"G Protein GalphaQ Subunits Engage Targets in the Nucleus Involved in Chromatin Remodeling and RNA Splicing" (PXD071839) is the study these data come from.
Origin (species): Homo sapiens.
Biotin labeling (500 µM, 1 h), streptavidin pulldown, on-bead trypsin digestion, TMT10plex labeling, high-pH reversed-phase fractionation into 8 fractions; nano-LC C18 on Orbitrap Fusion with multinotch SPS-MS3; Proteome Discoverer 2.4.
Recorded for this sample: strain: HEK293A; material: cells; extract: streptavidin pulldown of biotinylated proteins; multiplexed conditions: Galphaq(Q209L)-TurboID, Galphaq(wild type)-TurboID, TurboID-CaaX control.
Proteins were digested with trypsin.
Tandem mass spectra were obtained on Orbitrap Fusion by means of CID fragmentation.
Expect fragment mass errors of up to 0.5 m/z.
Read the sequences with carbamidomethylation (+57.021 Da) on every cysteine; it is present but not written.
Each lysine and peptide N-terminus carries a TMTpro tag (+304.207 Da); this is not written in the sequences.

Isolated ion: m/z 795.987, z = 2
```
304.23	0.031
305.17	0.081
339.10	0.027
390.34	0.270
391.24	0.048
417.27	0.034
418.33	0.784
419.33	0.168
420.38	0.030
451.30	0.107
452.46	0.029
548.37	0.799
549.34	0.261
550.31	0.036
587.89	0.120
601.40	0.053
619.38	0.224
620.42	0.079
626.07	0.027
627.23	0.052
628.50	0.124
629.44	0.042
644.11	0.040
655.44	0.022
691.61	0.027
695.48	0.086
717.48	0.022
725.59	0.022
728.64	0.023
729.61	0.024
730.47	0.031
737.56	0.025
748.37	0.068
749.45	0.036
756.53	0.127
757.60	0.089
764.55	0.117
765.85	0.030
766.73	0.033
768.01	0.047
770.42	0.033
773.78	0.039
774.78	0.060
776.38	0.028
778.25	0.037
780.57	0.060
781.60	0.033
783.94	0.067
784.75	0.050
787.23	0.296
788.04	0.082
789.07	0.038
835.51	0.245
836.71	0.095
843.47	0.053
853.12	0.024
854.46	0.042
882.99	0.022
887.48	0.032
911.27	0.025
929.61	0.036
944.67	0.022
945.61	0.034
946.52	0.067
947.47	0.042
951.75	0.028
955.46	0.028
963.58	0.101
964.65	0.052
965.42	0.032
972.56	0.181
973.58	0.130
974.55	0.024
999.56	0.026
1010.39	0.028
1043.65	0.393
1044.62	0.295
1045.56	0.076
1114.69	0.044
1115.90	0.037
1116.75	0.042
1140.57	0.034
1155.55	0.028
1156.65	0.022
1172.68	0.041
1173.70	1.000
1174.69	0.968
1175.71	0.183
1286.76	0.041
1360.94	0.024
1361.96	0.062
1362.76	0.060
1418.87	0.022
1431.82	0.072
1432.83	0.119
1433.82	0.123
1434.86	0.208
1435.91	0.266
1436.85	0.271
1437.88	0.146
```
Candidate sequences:
1) LPLQSEAPK [0.99]
Modifications: only the fixed ones
Calculated monoisotopic mass: 1589.9638 Da
Matched intensity: 55%
Bonds covered: 7 of 8
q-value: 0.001
Protein's organism: Homo sapiens
Precursor neutral mass: 1589.959 Da
Order not shown by the fragments: P2-L3
Labelled peaks:
1173.70 → y8
548.37 → y2
418.33 → b1
1043.65 → b7
787.23 → prec-H2O 2+
1044.62 → b7 isotope
390.34 → a1
549.34 → y2 isotope
835.51 → y5
619.38 → y3
972.56 → b6
419.33 → b1 isotope
973.58 → b6 isotope
756.53 → b4
628.50 → b3
451.30 → y1
963.58 → y6
836.71 → y5 isotope
620.42 → y3 isotope
946.52 → y6-NH3
601.40 → y3-H2O
843.47 → b5
964.65 → y6 isotope
629.44 → b3 isotope
947.47 → y6-NH3 isotope
945.61 → y6-H2O
730.47 → y4-H2O
452.46 → y1 isotope